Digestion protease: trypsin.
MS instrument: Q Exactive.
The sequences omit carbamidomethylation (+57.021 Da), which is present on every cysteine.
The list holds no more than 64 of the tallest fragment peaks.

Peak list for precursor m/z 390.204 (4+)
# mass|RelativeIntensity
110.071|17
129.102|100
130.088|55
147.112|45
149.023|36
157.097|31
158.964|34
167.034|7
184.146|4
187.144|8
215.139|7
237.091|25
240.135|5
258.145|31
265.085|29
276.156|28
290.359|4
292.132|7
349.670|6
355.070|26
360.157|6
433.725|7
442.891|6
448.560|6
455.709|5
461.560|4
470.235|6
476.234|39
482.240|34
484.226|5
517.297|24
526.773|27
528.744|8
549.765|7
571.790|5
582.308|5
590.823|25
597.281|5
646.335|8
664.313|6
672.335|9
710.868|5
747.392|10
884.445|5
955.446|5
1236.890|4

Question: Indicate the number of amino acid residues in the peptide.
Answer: 14 amino acid residues.

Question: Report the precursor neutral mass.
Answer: Mass (neutral) 1556.787 Da, computed as (m/z − 1.00728) × 4.

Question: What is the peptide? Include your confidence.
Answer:
1. LTM(diox)KPAHTEGAIEK - strong

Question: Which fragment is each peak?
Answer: Imm-H at 110.07, y1-H2O at 129.10, y1-NH3 at 130.09, y1 at 147.11, a2 at 187.14, b2 at 215.14, internal TM(diox)-CO at 237.09, y2-H2O at 258.15, internal TM(diox) at 265.09, y2 at 276.16, internal M(diox)K at 292.13, b3-H2O at 360.16, y8-H2O^2 at 433.73, y12^3 at 448.56, y13^3 at 482.24, y5 at 517.30, y10^2 at 526.77, b10^2 at 549.77, y11-NH3^2 at 582.31, y11^2 at 590.82, y6 at 646.34, y12^2 at 672.34, y7 at 747.39, y8 at 884.45

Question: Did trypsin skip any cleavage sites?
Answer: It has none.

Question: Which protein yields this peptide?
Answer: Vitellogenin-A2 (P18709), residues 1029 to 1042; number of other genes with the same peptide: 2.

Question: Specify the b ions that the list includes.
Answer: b2 and b10.